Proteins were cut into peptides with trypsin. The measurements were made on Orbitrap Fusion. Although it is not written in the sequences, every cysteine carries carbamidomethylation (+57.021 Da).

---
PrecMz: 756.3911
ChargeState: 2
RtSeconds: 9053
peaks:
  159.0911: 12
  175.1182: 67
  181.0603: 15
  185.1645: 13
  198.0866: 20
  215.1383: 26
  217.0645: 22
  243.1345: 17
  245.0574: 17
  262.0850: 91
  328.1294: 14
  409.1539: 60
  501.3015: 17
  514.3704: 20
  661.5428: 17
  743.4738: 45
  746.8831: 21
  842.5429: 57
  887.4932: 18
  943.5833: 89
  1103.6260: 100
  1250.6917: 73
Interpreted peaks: y1 +R = 175.1182, y4 +LLL = 514.3704, y6 +QT = 743.4738, y7 +V = 842.5429, y8 +T = 943.5833, y9 +C = 1103.6260, y10 +F = 1250.6917, b2 +M(ox)N = 262.0850, b3 +F = 409.1539, b2-64 = 198.0866, b2-17 = 245.0574, internal-TL = 215.1383
Peptide matches:
1. M(ox)NFCTVQTLLLR, 99%
PTMs: oxidation on M1; Formula: C65H110N18O19S2; Mass error: +2.7 ppm; Matched intensity: 80%; Bond coverage: 7 of 11; Measured neutral mass: 1510.768 Da